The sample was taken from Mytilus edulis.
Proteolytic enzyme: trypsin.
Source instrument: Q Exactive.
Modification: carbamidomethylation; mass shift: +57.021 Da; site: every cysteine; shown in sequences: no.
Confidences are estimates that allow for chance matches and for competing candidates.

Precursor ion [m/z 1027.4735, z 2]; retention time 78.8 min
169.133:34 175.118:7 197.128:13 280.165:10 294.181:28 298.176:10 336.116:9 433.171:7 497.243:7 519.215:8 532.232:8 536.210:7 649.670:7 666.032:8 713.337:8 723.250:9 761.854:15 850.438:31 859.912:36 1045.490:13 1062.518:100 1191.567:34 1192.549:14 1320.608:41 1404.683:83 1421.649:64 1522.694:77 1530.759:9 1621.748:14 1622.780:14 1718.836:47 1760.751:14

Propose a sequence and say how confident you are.
DGYPVTTEEPDVERGDFK
P(correct): 99%

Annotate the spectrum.
294.181 [y2], 850.438 [y7], 1062.518 [y9], 1191.567 [y10], 1320.608 [y11], 1421.649 [y12], 1522.694 [y13], 761.854 [y13²⁺], 1621.748 [y14], 1718.836 [y15], 859.912 [y15²⁺], 336.116 [b3], 433.171 [b4], 532.232 [b5], 1760.751 [b16], 1045.490 [y9-NH3], 169.133 [int PV-CO], 197.128 [int PV], 280.165 [int PVT-H2O], 298.176 [int PVT]